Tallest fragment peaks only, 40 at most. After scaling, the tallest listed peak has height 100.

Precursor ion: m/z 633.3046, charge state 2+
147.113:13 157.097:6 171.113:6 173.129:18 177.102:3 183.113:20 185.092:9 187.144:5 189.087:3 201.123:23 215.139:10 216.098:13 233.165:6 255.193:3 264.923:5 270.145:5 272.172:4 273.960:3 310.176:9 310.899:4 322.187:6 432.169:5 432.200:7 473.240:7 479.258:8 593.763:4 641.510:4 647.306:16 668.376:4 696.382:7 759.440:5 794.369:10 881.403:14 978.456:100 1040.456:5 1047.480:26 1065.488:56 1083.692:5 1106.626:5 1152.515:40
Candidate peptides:
- ISSPSFSSYYK: 99%
Mass error: -2.3 ppm; Cleavages seen: 9 of 10; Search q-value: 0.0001; Taxon: Mus musculus; Precursor neutral mass: 1264.595 Da
Peak labels: 147.113 = y1, 157.097 = internal SP-CO, 173.129 = a2, 183.113 = b2-H2O, 185.092 = internal SP, 201.123 = b2, 270.145 = b3-H2O, 310.176 = y2, 432.200 = y7-H2O²⁺, 473.240 = y3, 647.306 = y5, 794.369 = y6, 881.403 = y7, 978.456 = y8, 1047.480 = y9-H2O, 1065.488 = y9, 1152.515 = y10

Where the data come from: Species: Mus musculus. Sample conditions: material: RNA pull-down eluate from differentiated neuronal cell lysate; extract: desthiobiotinylated RNA affinity purification. Digestion of the proteins employed trypsin. Mass spectrometer used: Q Exactive HF. These are deconvoluted peaks, so an ion of higher charge, the precursor included, can appear at its 1+ m/z.